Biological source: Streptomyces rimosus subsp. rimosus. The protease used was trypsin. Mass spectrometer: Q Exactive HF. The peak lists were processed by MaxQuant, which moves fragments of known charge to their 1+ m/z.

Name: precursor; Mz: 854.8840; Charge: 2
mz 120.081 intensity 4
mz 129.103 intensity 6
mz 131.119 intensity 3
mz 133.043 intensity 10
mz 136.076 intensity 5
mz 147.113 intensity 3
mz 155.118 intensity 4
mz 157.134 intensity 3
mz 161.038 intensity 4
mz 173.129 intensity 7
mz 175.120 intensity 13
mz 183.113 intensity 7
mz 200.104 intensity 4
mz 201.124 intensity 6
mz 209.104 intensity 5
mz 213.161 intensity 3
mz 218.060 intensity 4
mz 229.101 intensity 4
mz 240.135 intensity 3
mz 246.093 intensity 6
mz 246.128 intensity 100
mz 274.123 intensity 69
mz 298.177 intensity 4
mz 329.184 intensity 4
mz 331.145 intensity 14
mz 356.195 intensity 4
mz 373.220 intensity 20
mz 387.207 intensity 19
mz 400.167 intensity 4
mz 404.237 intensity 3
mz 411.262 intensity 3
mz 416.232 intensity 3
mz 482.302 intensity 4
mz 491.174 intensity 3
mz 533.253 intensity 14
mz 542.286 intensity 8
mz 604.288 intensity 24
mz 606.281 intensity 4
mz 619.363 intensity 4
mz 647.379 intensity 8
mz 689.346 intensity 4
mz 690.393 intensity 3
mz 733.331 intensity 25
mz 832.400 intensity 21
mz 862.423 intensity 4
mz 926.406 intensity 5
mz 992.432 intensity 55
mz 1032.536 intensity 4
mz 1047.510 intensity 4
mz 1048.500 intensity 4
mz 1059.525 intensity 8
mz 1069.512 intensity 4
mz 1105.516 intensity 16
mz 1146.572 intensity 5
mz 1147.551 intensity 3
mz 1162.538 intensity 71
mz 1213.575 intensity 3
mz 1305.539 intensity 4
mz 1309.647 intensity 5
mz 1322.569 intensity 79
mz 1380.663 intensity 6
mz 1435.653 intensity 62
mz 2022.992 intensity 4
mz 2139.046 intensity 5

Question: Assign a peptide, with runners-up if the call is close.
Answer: C(+57.02)ILC(+57.02)GLC(+57.02)VEAC(+57.02)PTR
Chance of being right: 99%

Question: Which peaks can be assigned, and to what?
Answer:
mz,ion
133.04,a1
175.12,y1
218.06,int(C(+57.02)G)
246.13,a2
274.12,b2
331.15,int(LC(+57.02)G)
356.20,y3-17
373.22,y3
387.21,b3
491.17,int(C(+57.02)GLC(+57.02))
533.25,y4
604.29,y5
733.33,y6
832.40,y7
992.43,y8
1105.52,y9
1162.54,y10
1305.54,y11-17
1322.57,y11
1435.65,y12

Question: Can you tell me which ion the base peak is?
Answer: The ion a2 gives the peak at m/z 246.128; it corresponds to the first 2 residues (CI), charge 1+, minus CO.